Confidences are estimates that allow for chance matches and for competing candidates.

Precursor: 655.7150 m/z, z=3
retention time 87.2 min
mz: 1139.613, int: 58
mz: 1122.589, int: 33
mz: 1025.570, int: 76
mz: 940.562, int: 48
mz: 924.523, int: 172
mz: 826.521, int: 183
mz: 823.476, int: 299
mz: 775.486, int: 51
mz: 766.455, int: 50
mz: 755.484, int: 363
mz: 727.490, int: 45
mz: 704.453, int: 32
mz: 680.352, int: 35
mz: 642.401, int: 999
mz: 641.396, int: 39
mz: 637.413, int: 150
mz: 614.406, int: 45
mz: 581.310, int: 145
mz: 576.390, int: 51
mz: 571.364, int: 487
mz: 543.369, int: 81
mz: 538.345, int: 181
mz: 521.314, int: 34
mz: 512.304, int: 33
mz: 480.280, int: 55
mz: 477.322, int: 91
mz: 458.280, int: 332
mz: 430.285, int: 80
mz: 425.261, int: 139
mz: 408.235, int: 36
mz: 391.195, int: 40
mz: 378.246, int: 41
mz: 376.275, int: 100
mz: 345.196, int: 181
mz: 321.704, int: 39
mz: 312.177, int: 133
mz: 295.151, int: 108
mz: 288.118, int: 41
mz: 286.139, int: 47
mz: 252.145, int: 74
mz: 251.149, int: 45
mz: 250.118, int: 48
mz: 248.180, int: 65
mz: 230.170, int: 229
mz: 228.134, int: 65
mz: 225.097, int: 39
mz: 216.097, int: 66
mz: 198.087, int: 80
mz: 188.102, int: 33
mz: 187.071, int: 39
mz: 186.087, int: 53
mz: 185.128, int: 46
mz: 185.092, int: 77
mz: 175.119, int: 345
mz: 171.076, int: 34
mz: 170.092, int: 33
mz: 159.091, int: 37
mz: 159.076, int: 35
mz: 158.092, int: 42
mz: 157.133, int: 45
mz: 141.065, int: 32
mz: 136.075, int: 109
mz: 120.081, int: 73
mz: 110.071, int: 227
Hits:
1. [TMT6plex]-DLIALANTTGEVLLHR | 99%
Precursor error: -1.3 ppm
Intensity explained: 80%
Backbone bonds with an ion: 15 of 15
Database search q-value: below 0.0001
Source protein: Anaphase-promoting complex subunit 4 (Anapc4, Q91W96)
Organism: Mus musculus
Observed mass: 1964.123 Da
Explained peaks:
* 642.401 = b4
* 571.364 = b3
* 755.484 = b5
* 175.119 = y1
* 458.280 = b2
* 823.476 = y7
* 230.170 = whole tag
* 110.071 = immonium H
* 826.521 = b6
* 538.345 = y4
* 345.196 = b1
* 924.523 = y8
* 637.413 = y5
* 425.261 = y3
* 312.177 = y2
* 295.151 = y2-NH3
* 543.369 = a3
* 198.087 = internal NT-H2O
* 430.285 = a2
* 1025.570 = y9
* 216.097 = internal NT
* 1139.613 = y10
* 186.087 = internal AN
* 766.455 = y6
* 940.562 = b7
* 286.139 = internal GEV
* 185.128 = internal IA
* 157.133 = internal IA-CO
* 614.406 = a4
* 727.490 = a5
* 251.149 = internal LH
* 158.092 = y1-NH3
* 288.118 = internal TGE
* 187.071 = internal GE
* 408.235 = y3-NH3
* 159.076 = internal TG
* 521.314 = y4-NH3
* 188.102 = internal NT-CO
* 1122.589 = y10-NH3
* 141.065 = internal TG-H2O

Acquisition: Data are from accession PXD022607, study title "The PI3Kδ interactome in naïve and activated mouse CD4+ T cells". Species sampled: Mus musculus. Sample details: material: CD4+ T cell blasts; extract: streptavidin affinity purification; mixed: p110δ-AviTag vs control pull-down, unstimulated vs TCR-stimulated. Protease: trypsin. The peptide ions were fragmented by HCD; the mass spectrometer was Q Exactive Plus.